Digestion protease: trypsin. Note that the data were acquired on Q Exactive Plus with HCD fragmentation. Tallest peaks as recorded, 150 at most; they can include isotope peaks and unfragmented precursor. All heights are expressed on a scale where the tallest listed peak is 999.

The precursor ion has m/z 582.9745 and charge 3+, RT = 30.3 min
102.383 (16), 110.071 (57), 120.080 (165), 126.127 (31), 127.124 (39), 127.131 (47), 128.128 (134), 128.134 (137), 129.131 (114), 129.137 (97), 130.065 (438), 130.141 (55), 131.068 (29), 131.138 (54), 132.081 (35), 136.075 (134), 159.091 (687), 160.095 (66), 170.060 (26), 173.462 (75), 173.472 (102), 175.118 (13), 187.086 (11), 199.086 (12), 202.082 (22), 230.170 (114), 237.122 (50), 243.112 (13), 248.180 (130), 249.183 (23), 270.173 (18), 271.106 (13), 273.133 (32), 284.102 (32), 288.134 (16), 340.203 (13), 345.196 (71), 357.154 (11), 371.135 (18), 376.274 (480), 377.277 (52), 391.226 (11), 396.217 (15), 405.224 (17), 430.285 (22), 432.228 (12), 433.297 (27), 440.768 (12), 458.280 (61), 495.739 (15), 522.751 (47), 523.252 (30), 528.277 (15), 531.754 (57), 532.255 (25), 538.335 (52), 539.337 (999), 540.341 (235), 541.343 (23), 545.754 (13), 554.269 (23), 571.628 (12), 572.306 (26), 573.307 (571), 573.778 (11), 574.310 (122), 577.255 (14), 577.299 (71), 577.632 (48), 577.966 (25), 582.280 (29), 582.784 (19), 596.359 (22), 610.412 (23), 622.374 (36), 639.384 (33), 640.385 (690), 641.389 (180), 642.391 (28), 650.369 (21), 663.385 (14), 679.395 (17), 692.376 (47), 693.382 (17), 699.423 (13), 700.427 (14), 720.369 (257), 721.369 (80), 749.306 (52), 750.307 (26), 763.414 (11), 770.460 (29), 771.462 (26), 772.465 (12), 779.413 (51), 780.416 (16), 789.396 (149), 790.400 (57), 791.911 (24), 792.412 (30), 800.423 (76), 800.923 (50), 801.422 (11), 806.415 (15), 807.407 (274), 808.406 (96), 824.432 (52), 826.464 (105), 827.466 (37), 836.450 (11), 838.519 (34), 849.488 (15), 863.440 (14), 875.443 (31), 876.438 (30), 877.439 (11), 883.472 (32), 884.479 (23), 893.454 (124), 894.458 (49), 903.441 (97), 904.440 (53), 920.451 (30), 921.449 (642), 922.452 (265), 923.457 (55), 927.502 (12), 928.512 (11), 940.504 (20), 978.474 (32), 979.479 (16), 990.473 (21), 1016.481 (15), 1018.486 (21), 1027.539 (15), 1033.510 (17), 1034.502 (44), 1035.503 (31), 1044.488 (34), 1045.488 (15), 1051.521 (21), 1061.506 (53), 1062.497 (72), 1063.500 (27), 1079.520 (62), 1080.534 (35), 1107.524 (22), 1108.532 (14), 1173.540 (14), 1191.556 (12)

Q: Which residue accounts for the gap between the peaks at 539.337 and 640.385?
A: Here the gap is 101.048, a match for threonine (T) with its residue mass of 101.048.

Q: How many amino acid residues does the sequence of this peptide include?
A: Residue count: 10.

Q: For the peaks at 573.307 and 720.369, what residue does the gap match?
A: The gap comes to 147.062. The residue that fits is phenylalanine (F), residue mass 147.068.

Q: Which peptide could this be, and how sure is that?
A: (tmt)-DLDFSNWTYK(tmt)
Estimated confidence: 99%
Alternatives: nothing close

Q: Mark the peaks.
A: 539.337 -> y2 | 640.385 -> y3 | 159.091 -> immonium W | 921.449 -> b6 | 573.307 -> b3 | 376.274 -> y1 | 807.407 -> b5 | 922.452 -> b6 iso1 | 720.369 -> b4 | 540.341 -> y2 iso1 | 641.389 -> y3 iso1 | 120.080 -> immonium F | 789.396 -> b5-H2O | 128.134 -> reporter ion | 128.128 -> reporter ion | 136.075 -> immonium Y | 893.454 -> a6 | 574.310 -> b3 iso1 | 230.170 -> cleaved tag | 129.131 -> reporter ion | 826.464 -> y4 | 129.137 -> reporter ion | 903.441 -> b6-H2O | 808.406 -> b5 iso1 | 721.369 -> b4 iso1 | 345.196 -> b1 | 577.299 -> parent-NH3³⁺ | 160.095 -> immonium W iso1 | 458.280 -> b2 | 790.400 -> b5-H2O iso1 | 923.457 -> b6 iso2 | 130.141 -> reporter ion | 131.138 -> reporter ion | 904.440 -> b6-H2O iso1 | 377.277 -> y1 iso1 | 779.413 -> a5 | 894.458 -> a6 iso1 | 577.632 -> parent-NH3³⁺ iso1 | 692.376 -> a4 | 127.131 -> reporter ion | 127.124 -> reporter ion | 827.466 -> y4 iso1 | 622.374 -> y3-H2O | 126.127 -> reporter ion | 642.391 -> y3 iso2 | 577.966 -> parent-NH3³⁺ iso2 | 541.343 -> y2 iso2 | 1107.524 -> b7 | 430.285 -> a2 | 202.082 -> int SN | 940.504 -> y5 | 270.173 -> y2²⁺ | 693.382 -> a4 iso1 | 405.224 -> y4-NH3²⁺ | 780.416 -> a5 iso1 | 288.134 -> int WT | 1027.539 -> y6 | 1108.532 -> b7 iso1 | 1191.556 -> b8-NH3

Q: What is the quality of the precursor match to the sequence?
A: The mass error is -0.8 ppm, as the calculated m/z is 582.9750.

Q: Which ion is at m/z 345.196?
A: m/z 345.196 is assigned as b1, that is, the first residue (D), charge 1+.

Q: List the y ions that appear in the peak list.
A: y1, y2, y3, y4, y5 and y6.